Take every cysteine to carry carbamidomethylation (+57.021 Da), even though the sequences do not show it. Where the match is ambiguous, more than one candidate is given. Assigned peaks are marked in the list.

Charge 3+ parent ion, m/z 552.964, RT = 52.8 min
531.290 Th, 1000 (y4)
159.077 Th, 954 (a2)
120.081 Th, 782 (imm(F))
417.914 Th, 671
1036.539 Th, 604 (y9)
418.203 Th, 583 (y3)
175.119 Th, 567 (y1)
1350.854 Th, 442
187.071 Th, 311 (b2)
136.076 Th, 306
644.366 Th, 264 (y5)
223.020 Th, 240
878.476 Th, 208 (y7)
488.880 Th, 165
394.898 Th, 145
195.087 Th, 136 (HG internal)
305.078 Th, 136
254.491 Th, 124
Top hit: DALLAHGTSFLLQDR, secure, 99%
Modified residues: none
Elemental formula: C73H117N21O23
Share of listed intensity explained: 71%
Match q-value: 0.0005
Protein: DNA-directed RNA polymerase subunit beta (SMACR_04919, A0A8S8ZQE4)
Taxon: Sordaria macrospora
Observed mass: 1655.870 Da
Order not shown by the fragments: D1-A2, L3-H6, G7-T8, S9-F10, Q13-D14

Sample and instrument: The sample analysed here came from Sordaria macrospora. The peptides result from digestion with trypsin. Run on Q Exactive HF, fragmented with HCD.